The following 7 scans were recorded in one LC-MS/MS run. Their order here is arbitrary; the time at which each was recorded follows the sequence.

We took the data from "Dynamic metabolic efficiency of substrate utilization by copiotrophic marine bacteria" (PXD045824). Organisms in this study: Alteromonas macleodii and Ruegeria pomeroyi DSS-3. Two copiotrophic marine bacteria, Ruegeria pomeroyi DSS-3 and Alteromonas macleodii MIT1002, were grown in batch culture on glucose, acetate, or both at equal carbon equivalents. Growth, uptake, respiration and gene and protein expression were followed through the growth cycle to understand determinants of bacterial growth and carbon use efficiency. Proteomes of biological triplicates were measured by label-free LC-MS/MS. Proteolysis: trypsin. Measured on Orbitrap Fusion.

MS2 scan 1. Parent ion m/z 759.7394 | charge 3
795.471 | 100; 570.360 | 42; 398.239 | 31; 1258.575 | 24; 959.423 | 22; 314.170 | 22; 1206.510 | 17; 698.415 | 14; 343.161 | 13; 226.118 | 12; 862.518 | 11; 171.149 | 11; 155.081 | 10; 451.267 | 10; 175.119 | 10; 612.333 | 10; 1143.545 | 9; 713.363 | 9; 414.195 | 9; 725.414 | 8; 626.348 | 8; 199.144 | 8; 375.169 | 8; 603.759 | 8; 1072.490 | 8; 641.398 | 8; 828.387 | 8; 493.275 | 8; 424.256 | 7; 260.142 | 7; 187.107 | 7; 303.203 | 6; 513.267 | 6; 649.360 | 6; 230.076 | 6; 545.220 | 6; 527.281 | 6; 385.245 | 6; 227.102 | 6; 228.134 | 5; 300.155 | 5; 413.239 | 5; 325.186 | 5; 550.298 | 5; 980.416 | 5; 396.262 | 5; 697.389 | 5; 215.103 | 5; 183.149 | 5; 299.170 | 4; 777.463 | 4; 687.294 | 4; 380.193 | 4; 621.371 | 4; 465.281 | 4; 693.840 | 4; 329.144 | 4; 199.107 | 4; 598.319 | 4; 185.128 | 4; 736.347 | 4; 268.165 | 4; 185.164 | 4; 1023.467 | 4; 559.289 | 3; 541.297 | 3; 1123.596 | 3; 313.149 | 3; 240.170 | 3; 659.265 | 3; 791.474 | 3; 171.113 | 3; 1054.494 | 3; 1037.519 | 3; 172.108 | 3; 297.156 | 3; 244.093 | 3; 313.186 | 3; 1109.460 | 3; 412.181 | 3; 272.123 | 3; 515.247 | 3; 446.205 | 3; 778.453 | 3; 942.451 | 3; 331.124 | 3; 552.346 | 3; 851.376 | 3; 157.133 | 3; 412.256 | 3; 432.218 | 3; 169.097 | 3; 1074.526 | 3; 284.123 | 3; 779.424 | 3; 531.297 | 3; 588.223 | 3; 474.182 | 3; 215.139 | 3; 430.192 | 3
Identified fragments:
y3: 303.203
y6: 570.360
y7: 641.398
y8: 698.415
y9: 795.471
y9++: 398.239
b2: 199.144
b3: 314.170
b4: 413.239
b5: 541.297
b6: 612.333
b7: 725.414
b8-NH3: 779.424
b11-H2O: 1037.519
a2: 171.149
a4: 385.245
int. PGA: 226.118
int. GIG: 228.134
int. AGD: 244.093
int. PGI: 268.165
int. VQA: 299.170
int. QAL: 313.186
int. VPGA: 325.186
int. VDN: 329.144
int. AGDS: 331.124
int. DVQ: 343.161
int. PGAPG: 380.193
int. VQAL: 412.256
int. DVQA: 414.195
int. PGIGV: 424.256
int. PGAPGI: 493.275
Shortlist:
#1 VVDVQALAGDSVDNVPGAPGIGVK (secure, 99%)
Probable second peptide in the scan: MKDAIMDFDYLR, 2+, precursor 759.36. Ions: y1 175.119, b2 260.142, b3 375.169, b4 446.205, y3 451.267, b5 559.289, y5 713.363, y6 828.387, y7 959.423, y9 1143.545, y10 1258.575
Recorded at 104.9 min

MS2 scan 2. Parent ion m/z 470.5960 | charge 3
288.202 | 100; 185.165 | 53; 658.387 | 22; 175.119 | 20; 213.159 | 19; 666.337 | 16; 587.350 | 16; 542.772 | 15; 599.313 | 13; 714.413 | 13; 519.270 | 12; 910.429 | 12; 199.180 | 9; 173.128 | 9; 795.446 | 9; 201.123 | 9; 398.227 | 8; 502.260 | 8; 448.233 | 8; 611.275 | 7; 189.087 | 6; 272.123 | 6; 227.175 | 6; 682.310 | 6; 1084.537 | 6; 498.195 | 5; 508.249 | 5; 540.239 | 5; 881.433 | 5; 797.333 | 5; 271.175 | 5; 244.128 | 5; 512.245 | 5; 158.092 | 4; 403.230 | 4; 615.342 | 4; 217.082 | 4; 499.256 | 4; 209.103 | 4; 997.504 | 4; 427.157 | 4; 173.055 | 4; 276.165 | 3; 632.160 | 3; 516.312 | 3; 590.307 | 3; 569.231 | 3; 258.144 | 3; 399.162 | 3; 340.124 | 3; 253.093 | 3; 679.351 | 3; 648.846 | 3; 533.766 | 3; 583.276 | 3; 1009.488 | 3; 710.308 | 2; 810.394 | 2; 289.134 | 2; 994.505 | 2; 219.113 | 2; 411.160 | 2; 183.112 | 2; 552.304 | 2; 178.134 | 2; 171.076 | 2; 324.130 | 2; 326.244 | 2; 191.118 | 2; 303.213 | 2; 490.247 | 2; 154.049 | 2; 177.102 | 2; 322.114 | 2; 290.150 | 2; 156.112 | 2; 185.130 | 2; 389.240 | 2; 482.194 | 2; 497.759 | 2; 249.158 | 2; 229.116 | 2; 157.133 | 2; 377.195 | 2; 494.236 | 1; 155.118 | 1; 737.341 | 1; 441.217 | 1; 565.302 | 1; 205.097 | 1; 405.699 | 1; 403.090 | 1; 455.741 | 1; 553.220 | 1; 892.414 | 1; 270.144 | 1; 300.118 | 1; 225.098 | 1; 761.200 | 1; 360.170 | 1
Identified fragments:
y1: 175.119
y2: 288.202
y3: 403.230
y4: 516.312
y5: 587.350
y6: 658.387
y7: 795.446
y7++: 398.227
y8++: 455.741
y9: 997.504
y9++: 499.256
y10: 1084.537
y10++: 542.772
y11++: 599.313
y12++: 648.846
b2: 213.159
b3: 326.244
y1-NH3: 158.092
y2-NH3: 271.175
y9-H2O++: 490.247
y10-H2O++: 533.766
y11-H2O++: 590.307
a2: 185.165
int. AI-CO: 157.133
int. LS-CO: 173.128
int. LS-H2O: 183.112
int. AI: 185.130
int. LS: 201.123
int. HA: 209.103
int. DH-CO: 225.098
int. ID: 229.116
int. DH: 253.093
int. SDH-H2O: 322.114
int. DHA: 324.130
int. SDH: 340.124
int. SDHA: 411.160
int. SSDH: 427.157
Shortlist:
#1 IVLSSDHAAIDLR (secure, 99%)
Probable second peptide in the scan: DGVFAAAMR, 2+, precursor 469.23. Ions: b2 173.055, b3 272.123, y3 377.195, y4 448.233, y5 519.270, y6 666.337
Recorded at 76.7 min

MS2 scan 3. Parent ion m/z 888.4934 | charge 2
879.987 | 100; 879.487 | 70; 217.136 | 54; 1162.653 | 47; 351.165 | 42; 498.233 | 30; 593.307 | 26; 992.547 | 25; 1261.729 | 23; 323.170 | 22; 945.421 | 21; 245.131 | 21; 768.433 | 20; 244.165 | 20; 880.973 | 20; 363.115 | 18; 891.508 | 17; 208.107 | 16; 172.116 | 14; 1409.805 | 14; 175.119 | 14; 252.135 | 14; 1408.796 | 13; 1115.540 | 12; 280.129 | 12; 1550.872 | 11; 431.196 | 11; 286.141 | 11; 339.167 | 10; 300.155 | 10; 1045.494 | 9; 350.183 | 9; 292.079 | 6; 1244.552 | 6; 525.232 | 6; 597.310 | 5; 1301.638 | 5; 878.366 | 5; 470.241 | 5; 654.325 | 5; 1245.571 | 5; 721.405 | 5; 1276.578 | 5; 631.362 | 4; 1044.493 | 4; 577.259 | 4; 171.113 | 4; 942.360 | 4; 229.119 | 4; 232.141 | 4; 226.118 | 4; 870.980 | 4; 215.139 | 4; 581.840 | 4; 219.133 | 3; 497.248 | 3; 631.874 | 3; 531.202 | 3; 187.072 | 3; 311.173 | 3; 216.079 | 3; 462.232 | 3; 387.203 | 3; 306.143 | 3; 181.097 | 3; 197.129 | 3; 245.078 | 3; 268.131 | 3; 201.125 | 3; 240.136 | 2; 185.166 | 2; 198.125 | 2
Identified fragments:
y1: 175.119
y2: 232.141
y5: 593.307
y6: 721.405
y8: 891.508
y9: 992.547
y11: 1162.653
y11++: 581.840
y12: 1261.729
y12++: 631.362
y13: 1408.796
y15: 1550.872
b2: 226.118
b2-H2O: 208.107
b3-NH3: 280.129
b4-H2O: 350.183
b4-NH3: 351.165
b5-H2O: 497.248
b5-NH3: 498.233
b6-NH3: 597.310
b7-NH3: 654.325
b13-H2O++: 631.874
a2: 198.125
precursor-H2O++: 879.487
precursor-NH3++: 879.987
int. GI: 171.113
int. IT-H2O: 197.129
int. IT: 215.139
int. PAA: 240.136
int. PAAF: 387.203
y13 M+1: 1409.805
Shortlist:
#1 QPAAFVGITGIKPTYGR (secure, 99%)
Probable second peptide in the scan: C[Carbamidomethyl]MAISVAVPVGDDTADR, 2+, precursor 888.91. Ions: b2 292.079, b3 363.115, y4 462.232, y5 577.259, y10 1044.493, y11 1115.540, y13 1301.638
Recorded at 89.8 min

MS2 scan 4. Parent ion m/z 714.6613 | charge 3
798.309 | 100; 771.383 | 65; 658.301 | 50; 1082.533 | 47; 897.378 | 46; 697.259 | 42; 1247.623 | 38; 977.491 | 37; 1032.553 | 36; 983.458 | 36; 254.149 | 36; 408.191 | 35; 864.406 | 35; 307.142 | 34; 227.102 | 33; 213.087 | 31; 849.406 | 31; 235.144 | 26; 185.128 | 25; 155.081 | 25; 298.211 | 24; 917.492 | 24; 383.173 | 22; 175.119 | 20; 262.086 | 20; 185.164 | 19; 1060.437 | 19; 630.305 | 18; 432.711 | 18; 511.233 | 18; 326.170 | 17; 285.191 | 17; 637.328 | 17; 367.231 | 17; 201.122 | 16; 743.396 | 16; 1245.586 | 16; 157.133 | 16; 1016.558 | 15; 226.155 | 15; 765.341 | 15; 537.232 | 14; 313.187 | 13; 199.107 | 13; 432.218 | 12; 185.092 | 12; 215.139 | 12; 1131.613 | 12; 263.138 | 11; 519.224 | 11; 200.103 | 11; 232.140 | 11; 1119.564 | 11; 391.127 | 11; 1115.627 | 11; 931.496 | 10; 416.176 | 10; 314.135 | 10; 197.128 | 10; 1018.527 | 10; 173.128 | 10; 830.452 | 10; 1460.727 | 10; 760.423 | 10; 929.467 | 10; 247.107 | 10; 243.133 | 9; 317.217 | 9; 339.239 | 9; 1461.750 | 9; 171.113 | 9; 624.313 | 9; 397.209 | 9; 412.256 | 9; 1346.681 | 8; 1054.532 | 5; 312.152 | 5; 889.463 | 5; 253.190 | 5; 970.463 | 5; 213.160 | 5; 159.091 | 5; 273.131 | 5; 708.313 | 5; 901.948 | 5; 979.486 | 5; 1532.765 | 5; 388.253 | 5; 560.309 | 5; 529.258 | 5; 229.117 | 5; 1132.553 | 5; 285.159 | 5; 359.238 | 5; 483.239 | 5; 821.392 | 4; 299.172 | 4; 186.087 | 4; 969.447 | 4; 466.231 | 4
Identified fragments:
y2: 307.142
y3: 408.191
y4: 537.232
y5: 697.259
y6: 798.309
y7: 897.378
y8: 1060.437
b2: 243.133
b4: 511.233
b5: 658.301
b6: 771.383
b8: 983.458
b9: 1082.533
b10: 1245.586
y4-H2O: 519.224
a2: 215.139
a4: 483.239
a5: 630.305
a9: 1054.532
int. PDV: 312.152
int. LPD: 326.170
int. TC[Carbamidomethyl]E: 391.127
int. MHF: 416.176
int. MHFL: 529.258
Shortlist:
#1 IEMHFLPDVYVTC[Carbamidomethyl]ETC[Carbamidomethyl]K (secure, 99%)
Probable second peptide in the scan: HGHVNYGVIPGVIYTTPEVANVGATEESLKAEGR, 5+, precursor 713.77. Ions: y1 175.119, y2 232.140, y4 432.218, y5 560.309, y7 760.423, b7 765.341, b8 864.406, b9 977.491, y10 1119.564, y12 1247.623, y13 1346.681, y14 1460.727
Recorded at 106.9 min

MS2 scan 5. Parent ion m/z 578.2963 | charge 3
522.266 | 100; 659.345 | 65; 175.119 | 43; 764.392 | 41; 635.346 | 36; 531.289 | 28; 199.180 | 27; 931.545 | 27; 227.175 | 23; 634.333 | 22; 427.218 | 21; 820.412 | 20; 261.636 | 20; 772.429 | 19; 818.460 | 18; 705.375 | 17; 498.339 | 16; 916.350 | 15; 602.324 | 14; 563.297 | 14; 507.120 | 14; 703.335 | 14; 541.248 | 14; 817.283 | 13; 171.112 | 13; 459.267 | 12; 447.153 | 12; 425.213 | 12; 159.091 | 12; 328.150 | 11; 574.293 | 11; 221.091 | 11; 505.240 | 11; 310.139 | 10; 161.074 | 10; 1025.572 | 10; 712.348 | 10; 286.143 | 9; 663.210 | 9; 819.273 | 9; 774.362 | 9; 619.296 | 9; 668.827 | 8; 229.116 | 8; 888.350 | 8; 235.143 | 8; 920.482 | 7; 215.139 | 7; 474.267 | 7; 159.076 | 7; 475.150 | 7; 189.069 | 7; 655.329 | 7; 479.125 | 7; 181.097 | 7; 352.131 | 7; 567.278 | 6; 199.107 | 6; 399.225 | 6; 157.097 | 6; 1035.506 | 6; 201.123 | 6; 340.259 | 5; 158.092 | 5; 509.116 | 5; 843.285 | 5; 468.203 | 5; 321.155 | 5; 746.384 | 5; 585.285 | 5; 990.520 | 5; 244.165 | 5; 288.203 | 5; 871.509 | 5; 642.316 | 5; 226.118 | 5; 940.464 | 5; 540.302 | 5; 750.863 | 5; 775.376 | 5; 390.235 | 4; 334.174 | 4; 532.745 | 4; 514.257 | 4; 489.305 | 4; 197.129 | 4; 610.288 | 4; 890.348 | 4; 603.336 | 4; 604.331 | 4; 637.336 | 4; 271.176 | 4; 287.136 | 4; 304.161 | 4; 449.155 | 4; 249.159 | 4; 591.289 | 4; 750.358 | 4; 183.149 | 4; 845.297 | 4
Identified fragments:
y1: 175.119
y3: 425.213
y4: 522.266
y4++: 261.636
y5: 635.346
y6: 764.392
y8: 920.482
y9: 1035.506
b2: 159.076
b6: 585.285
y1-NH3: 158.092
y2-NH3: 321.155
y4-NH3: 505.240
y6-H2O: 746.384
b5-H2O: 468.203
b6-H2O: 567.278
int. PTE-H2O: 310.139
int. PTE: 328.150
int. GVEL: 399.225
int. PTEV: 427.218
int. PTEVL: 540.302
int. PTEVLD: 655.329
Shortlist:
#1 SAPTEVLDGVELPSYR (secure, 99%)
Recorded at 103.6 min

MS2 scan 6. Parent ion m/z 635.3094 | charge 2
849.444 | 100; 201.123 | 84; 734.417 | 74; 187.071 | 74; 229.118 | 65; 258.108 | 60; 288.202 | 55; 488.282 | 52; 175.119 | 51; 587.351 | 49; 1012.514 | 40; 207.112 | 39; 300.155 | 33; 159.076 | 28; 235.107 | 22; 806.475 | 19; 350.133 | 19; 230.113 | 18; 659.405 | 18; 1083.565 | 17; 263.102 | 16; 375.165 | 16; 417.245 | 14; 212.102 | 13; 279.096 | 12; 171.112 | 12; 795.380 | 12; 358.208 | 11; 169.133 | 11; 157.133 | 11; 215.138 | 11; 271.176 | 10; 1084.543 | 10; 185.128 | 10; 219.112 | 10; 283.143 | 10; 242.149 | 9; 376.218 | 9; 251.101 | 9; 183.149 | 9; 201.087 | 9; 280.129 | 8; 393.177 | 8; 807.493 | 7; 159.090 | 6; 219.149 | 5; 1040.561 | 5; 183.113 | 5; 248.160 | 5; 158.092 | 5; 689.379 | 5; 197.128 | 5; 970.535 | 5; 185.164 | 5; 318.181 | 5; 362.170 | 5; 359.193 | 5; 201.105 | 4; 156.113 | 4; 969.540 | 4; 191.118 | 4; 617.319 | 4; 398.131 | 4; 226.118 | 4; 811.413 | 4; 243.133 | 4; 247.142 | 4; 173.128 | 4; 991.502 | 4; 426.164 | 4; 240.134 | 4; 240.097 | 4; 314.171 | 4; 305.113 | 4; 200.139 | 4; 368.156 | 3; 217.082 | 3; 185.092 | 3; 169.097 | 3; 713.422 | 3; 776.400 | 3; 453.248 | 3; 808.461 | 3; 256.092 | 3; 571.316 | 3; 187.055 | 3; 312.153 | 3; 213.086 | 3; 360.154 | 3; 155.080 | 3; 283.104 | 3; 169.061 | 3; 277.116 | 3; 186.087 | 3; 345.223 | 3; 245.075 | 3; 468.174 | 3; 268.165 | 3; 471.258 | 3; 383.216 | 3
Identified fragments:
y1: 175.119
y2: 288.202
y3: 417.245
y4: 488.282
y5: 587.351
y6: 734.417
y7: 849.444
y8: 1012.514
b2: 187.071
b3: 258.108
y1-NH3: 158.092
y2-NH3: 271.176
y4-NH3: 471.258
b2-H2O: 169.061
b3-H2O: 240.097
a2: 159.076
a3: 230.113
int. VA: 171.112
int. AE: 201.087
int. AY-CO: 207.112
int. EL-CO: 215.138
int. FV-CO: 219.149
int. AY: 235.107
int. EL: 243.133
int. FV: 247.142
int. YD-CO: 251.101
int. DF: 263.102
int. YD: 279.096
int. AEL: 314.171
int. FVA: 318.181
int. DAY: 350.133
int. DFV: 362.170
int. YDF: 426.164
Shortlist:
#1 ADAYDFVAELR (secure, 99%)
Probable second peptide in the scan: DLAYFGIIQTK, 2+, precursor 634.85. Ions: b2 229.118, y2 248.160, b3 300.155, y3 376.218, y6 659.405, y7 806.475, y8 969.540
Recorded at 108.8 min

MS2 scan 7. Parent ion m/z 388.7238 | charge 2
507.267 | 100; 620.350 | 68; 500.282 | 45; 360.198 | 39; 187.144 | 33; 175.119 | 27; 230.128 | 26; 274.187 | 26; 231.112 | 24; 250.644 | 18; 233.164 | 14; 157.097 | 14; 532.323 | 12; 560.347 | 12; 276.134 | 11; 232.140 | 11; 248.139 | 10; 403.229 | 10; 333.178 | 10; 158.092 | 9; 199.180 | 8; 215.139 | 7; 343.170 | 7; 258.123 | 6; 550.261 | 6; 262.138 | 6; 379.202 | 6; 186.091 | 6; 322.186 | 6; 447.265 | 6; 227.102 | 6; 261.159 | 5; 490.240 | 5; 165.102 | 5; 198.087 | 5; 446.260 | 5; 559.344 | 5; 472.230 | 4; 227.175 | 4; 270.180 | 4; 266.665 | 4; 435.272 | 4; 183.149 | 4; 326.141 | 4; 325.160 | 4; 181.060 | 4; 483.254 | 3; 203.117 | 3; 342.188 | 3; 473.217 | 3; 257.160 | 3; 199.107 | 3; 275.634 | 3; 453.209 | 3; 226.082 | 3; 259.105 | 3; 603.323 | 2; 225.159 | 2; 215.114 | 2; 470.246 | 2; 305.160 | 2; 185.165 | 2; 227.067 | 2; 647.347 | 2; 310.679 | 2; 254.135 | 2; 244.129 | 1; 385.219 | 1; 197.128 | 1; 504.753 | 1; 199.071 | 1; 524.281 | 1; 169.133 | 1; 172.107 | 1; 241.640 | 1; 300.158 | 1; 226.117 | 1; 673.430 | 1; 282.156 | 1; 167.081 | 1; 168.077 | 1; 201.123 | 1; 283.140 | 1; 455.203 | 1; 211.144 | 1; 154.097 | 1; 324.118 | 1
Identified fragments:
y1: 175.119
y2: 232.140
y3: 360.198
y4: 507.267
y4++: 254.135
y5: 620.350
y5++: 310.679
b2: 157.097
b3: 270.180
y1-NH3: 158.092
y2-NH3: 215.114
y3-H2O: 342.188
y3-NH3: 343.170
y4-NH3: 490.240
y5-NH3: 603.323
Shortlist:
#1 GVIFQGR (secure, 99%)
Recorded at 57.0 min